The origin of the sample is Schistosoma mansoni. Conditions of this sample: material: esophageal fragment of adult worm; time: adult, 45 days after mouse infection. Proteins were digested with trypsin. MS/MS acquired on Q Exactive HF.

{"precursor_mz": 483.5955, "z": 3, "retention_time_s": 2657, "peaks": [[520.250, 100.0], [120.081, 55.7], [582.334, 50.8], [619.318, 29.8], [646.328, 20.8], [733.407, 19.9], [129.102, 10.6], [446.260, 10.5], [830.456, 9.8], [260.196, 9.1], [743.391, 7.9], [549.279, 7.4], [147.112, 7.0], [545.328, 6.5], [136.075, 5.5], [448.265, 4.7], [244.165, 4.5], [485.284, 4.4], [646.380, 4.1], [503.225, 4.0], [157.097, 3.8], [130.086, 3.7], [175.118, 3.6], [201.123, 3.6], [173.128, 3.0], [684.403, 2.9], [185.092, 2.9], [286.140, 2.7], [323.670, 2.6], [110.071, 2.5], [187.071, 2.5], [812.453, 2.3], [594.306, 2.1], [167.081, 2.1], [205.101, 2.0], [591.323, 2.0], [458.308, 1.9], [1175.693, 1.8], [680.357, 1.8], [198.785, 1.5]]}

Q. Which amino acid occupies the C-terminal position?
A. K, lysine.

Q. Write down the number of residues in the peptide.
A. Number of residues: 13.

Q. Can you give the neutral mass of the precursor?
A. 1447.765 Da, calculated as (m/z − 1.00728) × 3.

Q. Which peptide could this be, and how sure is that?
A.
1. RFTDVPSTVGELK | confident

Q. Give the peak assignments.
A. 147.112 y1, 260.196 y2, 446.260 y4, 545.328 y5, 646.380 y6, 733.407 y7, 830.456 y8, 520.250 b4, 619.318 b5, 129.102 y1-H2O, 130.086 y1-NH3, 812.453 y8-H2O, 503.225 b4-NH3, 591.323 a5, 157.097 internal VG, 167.081 internal PS-H2O, 173.128 internal TV-CO, 185.092 internal PS, 187.071 internal GE, 201.123 internal TV, 286.140 internal PST, 120.081 imm. F